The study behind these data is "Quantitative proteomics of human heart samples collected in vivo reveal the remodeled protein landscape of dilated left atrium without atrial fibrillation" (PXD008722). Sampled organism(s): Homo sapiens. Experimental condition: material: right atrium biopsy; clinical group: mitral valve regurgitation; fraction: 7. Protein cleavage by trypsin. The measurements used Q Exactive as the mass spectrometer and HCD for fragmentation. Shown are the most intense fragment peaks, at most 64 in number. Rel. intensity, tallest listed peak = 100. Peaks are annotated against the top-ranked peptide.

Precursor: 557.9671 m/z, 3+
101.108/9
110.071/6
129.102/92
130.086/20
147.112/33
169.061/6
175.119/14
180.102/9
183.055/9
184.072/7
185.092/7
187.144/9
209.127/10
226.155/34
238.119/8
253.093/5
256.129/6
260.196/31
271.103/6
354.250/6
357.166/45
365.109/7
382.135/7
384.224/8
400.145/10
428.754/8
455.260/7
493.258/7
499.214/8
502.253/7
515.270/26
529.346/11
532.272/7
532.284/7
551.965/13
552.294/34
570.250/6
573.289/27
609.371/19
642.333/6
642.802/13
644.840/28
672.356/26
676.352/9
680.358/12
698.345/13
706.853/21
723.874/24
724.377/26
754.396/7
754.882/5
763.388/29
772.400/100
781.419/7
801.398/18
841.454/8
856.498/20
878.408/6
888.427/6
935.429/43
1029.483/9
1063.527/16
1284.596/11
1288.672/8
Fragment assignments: y1 = 147.112; y2 = 260.196; y6 = 676.352; y7 = 763.388; y8 = 878.408; y9 = 935.429; y10 = 1063.527; y12 = 1288.672; y12²⁺ = 644.840; y13²⁺ = 680.358; y14²⁺ = 723.874; y15²⁺ = 772.400; y15³⁺ = 515.270; b2 = 226.155; b4 = 384.224; b6 = 609.371; b9²⁺ = 455.260; b13²⁺ = 642.333; b14²⁺ = 706.853; y1-H2O = 129.102; y1-NH3 = 130.086; b2-NH3 = 209.127; b14-NH3²⁺ = 698.345; b15-H2O²⁺ = 754.396; b15-NH3²⁺ = 754.882; a1 = 101.108; parent-H2O³⁺ = 551.965; parent-NH3³⁺ = 552.294; int(PS) = 185.092; int(PSA-H2O) = 238.119; int(PSA) = 256.129; int(PKK) = 354.250; y14²⁺+i = 724.377
Candidates, best first:
  KPSAPKKGDSSAEELK	firm, 99%
Mods: none | Molecular formula: C71H122N20O26 | Calculated monoisotopic mass: 1670.8839 Da | Precursor mass error: -2.7 ppm | Cleavages seen: 12 of 15 | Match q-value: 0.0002 | Source protein: Large ribosomal subunit protein eL13 (RPL13, P26373) | Protein positions: 130-145 | Species: Homo sapiens | Order not shown by the fragments: P5-K6, S11-E13